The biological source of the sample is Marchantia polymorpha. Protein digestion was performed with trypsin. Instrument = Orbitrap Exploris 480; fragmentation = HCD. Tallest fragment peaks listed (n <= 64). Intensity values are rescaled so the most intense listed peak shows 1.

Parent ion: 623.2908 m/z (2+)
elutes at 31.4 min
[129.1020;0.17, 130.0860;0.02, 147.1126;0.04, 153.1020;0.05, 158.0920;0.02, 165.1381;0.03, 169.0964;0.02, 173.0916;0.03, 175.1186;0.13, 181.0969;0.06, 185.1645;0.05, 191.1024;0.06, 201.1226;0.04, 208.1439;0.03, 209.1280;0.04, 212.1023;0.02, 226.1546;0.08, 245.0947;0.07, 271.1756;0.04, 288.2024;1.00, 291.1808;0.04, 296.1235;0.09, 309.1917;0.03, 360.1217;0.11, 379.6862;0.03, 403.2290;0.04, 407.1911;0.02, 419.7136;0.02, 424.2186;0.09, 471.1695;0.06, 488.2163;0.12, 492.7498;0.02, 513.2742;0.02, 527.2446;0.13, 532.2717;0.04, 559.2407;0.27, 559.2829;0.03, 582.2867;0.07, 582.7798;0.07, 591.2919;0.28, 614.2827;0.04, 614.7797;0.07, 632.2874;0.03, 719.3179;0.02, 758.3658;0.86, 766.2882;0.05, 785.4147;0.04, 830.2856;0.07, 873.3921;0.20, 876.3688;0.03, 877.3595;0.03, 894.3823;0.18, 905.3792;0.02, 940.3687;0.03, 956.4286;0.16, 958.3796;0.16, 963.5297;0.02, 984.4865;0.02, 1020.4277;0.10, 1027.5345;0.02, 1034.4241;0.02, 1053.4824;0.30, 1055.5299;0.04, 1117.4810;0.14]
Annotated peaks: y1 = 175.1186 | y2 = 288.2024 | y3 = 403.2290 | y4 = 532.2717 | y6 = 758.3658 | y6²⁺ = 379.6862 | y7 = 873.3921 | y8 = 1020.4277 | y9 = 1117.4810 | y9²⁺ = 559.2407 | b2 = 226.1546 | b4 = 488.2163 | b8 = 958.3796 | y1-NH3 = 158.0920 | y2-NH3 = 271.1756 | y8-CH4SO = 956.4286 | y9-CH4SO = 1053.4824 | y9-CH4SO²⁺ = 527.2446 | b2-H2O = 208.1439 | b2-NH3 = 209.1280 | b3-CH4SO = 309.1917 | b4-CH4SO = 424.2186 | b8-CH4SO = 894.3823 | b8-H2O = 940.3687 | precursor-CH4SO²⁺ = 591.2919 | precursor-H2O²⁺ = 614.2827 | precursor-NH3²⁺ = 614.7797 | internal PM(ox) = 245.0947 | internal PM(ox)D = 360.1217 | internal DPEE = 471.1695
Match: KPM(ox)DPEEDLR
Probability: 99%
Modifications: oxidation on M3
Explained intensity: 78%
Organism: Marchantia polymorpha